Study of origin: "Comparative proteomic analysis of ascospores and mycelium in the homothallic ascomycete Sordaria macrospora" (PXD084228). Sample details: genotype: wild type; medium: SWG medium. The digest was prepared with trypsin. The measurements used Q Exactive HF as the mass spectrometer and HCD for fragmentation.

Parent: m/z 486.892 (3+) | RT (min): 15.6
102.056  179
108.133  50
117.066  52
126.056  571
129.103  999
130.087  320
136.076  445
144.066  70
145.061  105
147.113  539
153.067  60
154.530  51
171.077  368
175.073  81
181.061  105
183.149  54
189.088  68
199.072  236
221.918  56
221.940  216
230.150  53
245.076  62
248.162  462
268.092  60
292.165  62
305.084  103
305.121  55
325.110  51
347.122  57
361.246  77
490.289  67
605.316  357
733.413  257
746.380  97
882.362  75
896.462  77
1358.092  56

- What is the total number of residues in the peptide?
  Its length is 13 residues.

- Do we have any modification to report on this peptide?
  No modifications to list.

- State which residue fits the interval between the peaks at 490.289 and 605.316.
  It works out to 115.027, which fits aspartate (D) (residue mass 115.027).

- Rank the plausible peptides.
  1. ESSGSDYKDEITK 99%

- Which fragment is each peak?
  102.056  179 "a1+"
108.133  50 "unknown"
117.066  52 "internal SG-CO"
126.056  571 "unknown"
129.103  999 "y1-H2O+"
130.087  320 "y1-NH3+"
136.076  445 "imm. Y"
144.066  70 "unknown"
145.061  105 "internal SG"
147.113  539 "y1+"
153.067  60 "unknown"
154.530  51 "unknown"
171.077  368 "unknown"
175.073  81 "internal SS"
181.061  105 "unknown"
183.149  54 "unknown"
189.088  68 "a2+"
199.072  236 "b2-H2O+"
221.918  56 "unknown"
221.940  216 "unknown"
230.150  53 "y2-H2O+"
245.076  62 "internal DE"
248.162  462 "y2+"
268.092  60 "unknown"
292.165  62 "internal YK"
305.084  103 "unknown"
305.121  55 "unknown"
325.110  51 "unknown"
347.122  57 "internal SGSD"
361.246  77 "y3+"
490.289  67 "y4+"
605.316  357 "y5+"
733.413  257 "y6+"
746.380  97 "unknown"
882.362  75 "unknown"
896.462  77 "unknown"
1358.092  56 "unknown"